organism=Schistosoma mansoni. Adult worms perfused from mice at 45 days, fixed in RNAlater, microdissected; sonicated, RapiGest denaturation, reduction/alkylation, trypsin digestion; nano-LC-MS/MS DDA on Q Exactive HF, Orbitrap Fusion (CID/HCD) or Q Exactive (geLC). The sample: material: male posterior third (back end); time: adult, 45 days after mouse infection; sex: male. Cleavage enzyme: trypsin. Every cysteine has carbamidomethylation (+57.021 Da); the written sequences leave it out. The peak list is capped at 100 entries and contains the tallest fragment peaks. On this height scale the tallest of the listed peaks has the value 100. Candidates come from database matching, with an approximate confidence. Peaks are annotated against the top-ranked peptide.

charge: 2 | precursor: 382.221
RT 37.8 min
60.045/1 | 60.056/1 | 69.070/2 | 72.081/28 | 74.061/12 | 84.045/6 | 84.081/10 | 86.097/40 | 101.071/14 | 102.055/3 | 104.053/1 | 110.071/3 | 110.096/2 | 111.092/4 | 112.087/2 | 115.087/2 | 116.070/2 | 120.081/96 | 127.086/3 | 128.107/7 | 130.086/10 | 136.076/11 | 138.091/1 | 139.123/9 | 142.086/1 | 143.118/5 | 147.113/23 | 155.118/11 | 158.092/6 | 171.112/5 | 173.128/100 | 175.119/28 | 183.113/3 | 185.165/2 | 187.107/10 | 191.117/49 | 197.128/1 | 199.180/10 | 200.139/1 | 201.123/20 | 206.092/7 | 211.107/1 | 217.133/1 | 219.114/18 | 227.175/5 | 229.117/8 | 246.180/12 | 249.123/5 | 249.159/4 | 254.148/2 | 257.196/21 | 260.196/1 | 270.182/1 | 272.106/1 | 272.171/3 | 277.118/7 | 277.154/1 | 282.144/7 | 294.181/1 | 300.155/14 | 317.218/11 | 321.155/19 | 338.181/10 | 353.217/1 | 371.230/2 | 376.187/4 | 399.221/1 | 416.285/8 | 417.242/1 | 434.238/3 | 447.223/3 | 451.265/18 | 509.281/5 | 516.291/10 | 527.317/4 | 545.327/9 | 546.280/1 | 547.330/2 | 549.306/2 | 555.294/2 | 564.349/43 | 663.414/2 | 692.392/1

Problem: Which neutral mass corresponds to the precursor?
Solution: Take the m/z, subtract 1.00728, multiply what remains by 2, and you get 762.427 Da.

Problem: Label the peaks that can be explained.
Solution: 147.113 [y1 +K]; 246.180 [y2 +V]; 317.218 [y3 +A]; 416.285 [y4 +V]; 545.327 [y5 +E]; 692.392 [y6 +F]; 219.114 [b2 +AF]; 447.223 [b4 +EV]; 130.086 [y1-NH3]; 527.317 [y5-H2O]; 191.117 [a2]; 270.182 [internal VAV]; 282.144 [internal EVA-H2O]; 300.155 [internal EVA]; 376.187 [internal FEV]; 399.221 [internal EVAV]; 72.081 [imm V]; 84.045 [imm E-H2O]; 84.081 [imm K-NH3]; 102.055 [imm E]; 120.081 [imm F]

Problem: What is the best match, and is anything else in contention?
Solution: AFEVAVK, 0.99

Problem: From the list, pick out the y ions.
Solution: y1, y2, y3, y4, y5 and y6.

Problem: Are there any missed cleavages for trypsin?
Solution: No site was missed.

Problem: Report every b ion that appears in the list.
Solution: b2 and b4.

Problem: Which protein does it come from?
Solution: T-complex protein 1 subunit theta (G4VPS5), residues 444 to 450.